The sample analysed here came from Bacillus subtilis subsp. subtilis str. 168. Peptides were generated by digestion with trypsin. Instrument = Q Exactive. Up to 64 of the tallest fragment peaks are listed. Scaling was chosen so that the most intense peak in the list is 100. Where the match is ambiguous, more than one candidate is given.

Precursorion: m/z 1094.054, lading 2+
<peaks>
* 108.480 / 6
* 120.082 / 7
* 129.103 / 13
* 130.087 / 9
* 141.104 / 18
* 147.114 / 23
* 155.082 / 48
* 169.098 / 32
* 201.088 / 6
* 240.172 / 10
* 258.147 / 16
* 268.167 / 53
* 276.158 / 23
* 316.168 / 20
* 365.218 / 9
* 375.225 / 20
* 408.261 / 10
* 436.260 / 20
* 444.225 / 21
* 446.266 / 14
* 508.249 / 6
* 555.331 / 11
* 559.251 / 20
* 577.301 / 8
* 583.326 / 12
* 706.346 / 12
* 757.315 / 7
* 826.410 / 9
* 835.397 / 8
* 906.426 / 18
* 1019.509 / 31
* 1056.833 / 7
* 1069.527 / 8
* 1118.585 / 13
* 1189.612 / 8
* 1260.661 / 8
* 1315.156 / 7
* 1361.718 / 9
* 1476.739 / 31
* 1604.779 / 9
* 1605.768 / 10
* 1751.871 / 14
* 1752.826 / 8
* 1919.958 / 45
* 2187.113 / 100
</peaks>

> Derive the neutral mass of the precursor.
In daltons, 2186.093, from (m/z − 1.00728) × 2.

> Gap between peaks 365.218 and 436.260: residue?
Delta = 71.042; match: alanine (A) (residue mass 71.037).

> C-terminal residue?
That is lysine (K).

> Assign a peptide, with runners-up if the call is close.
PGLPAFQDTAAVLAEEMAVEK (prob. 0.99)

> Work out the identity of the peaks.
imm F 120.082
y1-18 129.103
y1-17 130.087
internal PA-28 141.104
y1 147.114
b2 155.082
internal PA 169.098
internal AE 201.088
a3 240.172
y2-18 258.147
b3 268.167
y2 276.158
internal PAF 316.168
b4 365.218
y3 375.225
a5 408.261
b5 436.260
internal PAFQ 444.225
y4 446.266
a6 555.331
internal PAFQD 559.251
y5 577.301
b6 583.326
y6 706.346
b8 826.410
y7 835.397
y8 906.426
y9 1019.509
b11 1069.527
y10 1118.585
y11 1189.612
y12 1260.661
y13 1361.718
y14 1476.739
y15 1604.779
y16 1751.871
y18 1919.958
precursor 2187.113

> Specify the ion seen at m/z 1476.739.
m/z: 1476.739 | Ion: y14 | Description: the last 14 residues (DTAAVLAEEMAVEK), charge 1+